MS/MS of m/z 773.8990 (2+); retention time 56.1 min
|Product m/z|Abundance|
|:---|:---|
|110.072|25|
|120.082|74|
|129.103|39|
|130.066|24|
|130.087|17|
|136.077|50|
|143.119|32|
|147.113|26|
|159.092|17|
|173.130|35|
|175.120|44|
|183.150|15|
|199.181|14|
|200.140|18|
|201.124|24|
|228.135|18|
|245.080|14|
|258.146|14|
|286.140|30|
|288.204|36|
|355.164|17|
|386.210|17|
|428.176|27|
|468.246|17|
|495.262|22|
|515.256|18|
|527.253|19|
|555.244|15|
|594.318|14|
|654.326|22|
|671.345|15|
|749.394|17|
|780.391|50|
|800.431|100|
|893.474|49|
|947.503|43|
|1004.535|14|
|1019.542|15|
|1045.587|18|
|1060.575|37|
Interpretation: [Formyl]-VPSENVLGEVGSGFK
Conf.: low, 40%
Could also be: anything else (low, 60%)
Precursor neutral mass: 1545.783 Da
Marked peaks:
120.082 F immonium
780.391 y8
893.474 y9
129.103 y1-H2O
286.140 internal GEV
428.176 internal PSEN
147.113 y1
495.262 y5
749.394 b7-H2O
130.087 y1-NH3
555.244 b5
594.318 y6

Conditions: Sample origin: Homo sapiens. Sample details: material: kidney biopsy, formalin-fixed paraffin-embedded; clinical group: focal segmental glomerulosclerosis (children). Protease: trypsin. Fragmentation was carried out by HCD, with Q Exactive HF as the instrument.